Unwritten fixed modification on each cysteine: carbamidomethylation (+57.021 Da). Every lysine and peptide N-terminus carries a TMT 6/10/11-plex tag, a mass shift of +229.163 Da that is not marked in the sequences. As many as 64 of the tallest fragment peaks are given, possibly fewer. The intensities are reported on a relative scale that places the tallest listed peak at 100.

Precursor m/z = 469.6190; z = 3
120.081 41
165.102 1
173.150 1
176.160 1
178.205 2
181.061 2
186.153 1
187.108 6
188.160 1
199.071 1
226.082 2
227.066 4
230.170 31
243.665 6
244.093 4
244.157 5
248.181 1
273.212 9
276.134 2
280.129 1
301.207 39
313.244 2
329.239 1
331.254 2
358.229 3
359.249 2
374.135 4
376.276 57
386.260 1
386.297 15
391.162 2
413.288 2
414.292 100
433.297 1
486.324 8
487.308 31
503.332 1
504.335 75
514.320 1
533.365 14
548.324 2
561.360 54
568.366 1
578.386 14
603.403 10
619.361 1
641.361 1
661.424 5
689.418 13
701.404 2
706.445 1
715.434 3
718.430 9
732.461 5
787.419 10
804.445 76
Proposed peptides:
1. ALFQDVQK, confident
PTMs: only the fixed ones
Error: +1.2 ppm
Intensity explained: 89%
Cleavages seen: 7 of 7
Observed mass: 1405.835 Da
Fragment matches:
| m/z | ion |
|---|---|
| 414.292 | b2 |
| 804.445 | b5 |
| 504.335 | y2 |
| 376.276 | y1 |
| 561.360 | b3 |
| 120.081 | immonium F |
| 301.207 | b1 |
| 230.170 | cleaved tag |
| 487.308 | y2-NH3 |
| 386.297 | a2 |
| 533.365 | a3 |
| 689.418 | b4 |
| 603.403 | y3 |
| 787.419 | b5-NH3 |
| 273.212 | a1 |
| 718.430 | y4 |
| 486.324 | y2-H2O |
| 244.157 | y2-NH3^2 |
| 661.424 | a4 |
| 244.093 | internal QD |
| 276.134 | internal FQ |
| 701.404 | y4-NH3 |
| 391.162 | internal FQD |
| 359.249 | y1-NH3 |

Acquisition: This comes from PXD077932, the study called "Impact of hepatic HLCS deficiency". Organism: Mus musculus. Sample details: run type: fraction series; material: liver; genotype: Hlcs floxed; time: 24 h fasted; tmt mix: eGFP-injected control and iCre-injected Hlcs liver knockout; fraction: 10. The sample was digested using trypsin. Fragmentation by HCD; spectra measured on Orbitrap Fusion Lumos.